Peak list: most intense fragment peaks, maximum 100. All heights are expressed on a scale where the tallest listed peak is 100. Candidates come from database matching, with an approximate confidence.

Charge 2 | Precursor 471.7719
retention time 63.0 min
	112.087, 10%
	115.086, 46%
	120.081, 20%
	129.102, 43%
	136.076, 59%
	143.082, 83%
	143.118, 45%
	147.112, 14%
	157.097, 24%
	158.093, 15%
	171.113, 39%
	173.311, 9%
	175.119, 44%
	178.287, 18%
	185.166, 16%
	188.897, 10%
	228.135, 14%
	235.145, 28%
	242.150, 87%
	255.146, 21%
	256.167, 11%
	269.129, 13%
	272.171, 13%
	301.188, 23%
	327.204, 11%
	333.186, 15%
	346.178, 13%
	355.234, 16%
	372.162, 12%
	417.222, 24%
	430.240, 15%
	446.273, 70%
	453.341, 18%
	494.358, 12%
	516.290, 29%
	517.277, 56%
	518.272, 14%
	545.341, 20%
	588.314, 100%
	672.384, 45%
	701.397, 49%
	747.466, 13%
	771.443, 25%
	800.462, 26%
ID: (+43.01)-VVLASASPR (confidence 90%)
Elemental formula: C40H71N13O13
Calculated mass: 941.5294 Da
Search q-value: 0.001
Protein: Probable bifunctional dTTP/UTP pyrophosphatase/methyltransferase protein (ASMTL, O95671)
Position in protein: 15-23
Protein's organism: Homo sapiens
Observed mass: 941.529 Da
Order not shown by the fragments: A6-S7
Labelled peaks:
immonium R-NH3: 112.087
a1: 115.086
b1: 143.082
y1-NH3: 158.093
y1: 175.119
b2: 242.150
y2-NH3: 255.146
y2: 272.171
b3: 355.234
y4: 430.240
y5: 517.277
y6: 588.314
y7: 701.397
y8: 800.462

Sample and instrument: organism=Homo sapiens. Proteins were subjected to digestion with trypsin. How were the spectra acquired? On Orbitrap Fusion Lumos, using HCD.